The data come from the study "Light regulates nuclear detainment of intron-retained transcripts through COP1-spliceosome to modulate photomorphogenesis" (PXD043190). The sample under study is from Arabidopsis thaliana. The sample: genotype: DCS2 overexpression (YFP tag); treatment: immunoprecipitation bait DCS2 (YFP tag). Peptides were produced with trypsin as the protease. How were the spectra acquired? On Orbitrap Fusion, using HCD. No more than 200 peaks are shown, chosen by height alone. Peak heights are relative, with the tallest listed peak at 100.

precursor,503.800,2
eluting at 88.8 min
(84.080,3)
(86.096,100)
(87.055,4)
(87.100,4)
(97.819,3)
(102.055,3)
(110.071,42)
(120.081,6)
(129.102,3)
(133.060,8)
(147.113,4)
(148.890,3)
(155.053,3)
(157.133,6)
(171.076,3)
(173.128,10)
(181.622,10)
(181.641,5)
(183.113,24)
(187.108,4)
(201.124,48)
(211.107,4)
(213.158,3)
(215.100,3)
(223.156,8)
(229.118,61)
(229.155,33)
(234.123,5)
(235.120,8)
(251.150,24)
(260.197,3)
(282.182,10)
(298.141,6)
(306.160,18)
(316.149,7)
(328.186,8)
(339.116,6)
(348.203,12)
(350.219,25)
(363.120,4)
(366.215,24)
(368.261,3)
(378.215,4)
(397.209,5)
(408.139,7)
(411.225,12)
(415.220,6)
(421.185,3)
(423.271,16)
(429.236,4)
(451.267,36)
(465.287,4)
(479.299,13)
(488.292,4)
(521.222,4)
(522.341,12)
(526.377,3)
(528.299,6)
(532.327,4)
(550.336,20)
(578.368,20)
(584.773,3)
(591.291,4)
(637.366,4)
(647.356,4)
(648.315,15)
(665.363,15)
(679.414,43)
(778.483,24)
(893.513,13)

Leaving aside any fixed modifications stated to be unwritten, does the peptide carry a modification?
The answer is no.

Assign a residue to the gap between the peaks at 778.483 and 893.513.
Measured gap 115.030 versus residue mass 115.027: a match to aspartate (D).

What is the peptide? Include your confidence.
LDVTVLHPL
Estimated confidence: 99%

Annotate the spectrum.
y2	229.155
y3	366.215
y4	479.299
y5	578.368
y6	679.414
y7	778.483
y8	893.513
b2	229.118
b3	328.186
b4	429.236
b5	528.299
y3-H2O	348.203
b2-H2O	211.107
b4-H2O	411.225
a2	201.124
int(VL)	213.158
int(LH-CO)	223.156
int(HP)	235.120
int(LH)	251.150
int(DVT-H2O)	298.141
int(DVT)	316.149
int(VLH)	350.219
int(DVTV)	415.220
int(TVLH)	451.267
immonium L/I	86.096
immonium H	110.071
immonium L/I M+1	87.100

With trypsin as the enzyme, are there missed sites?
None present.

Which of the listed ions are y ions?
y2, y3, y4, y5, y6, y7 and y8.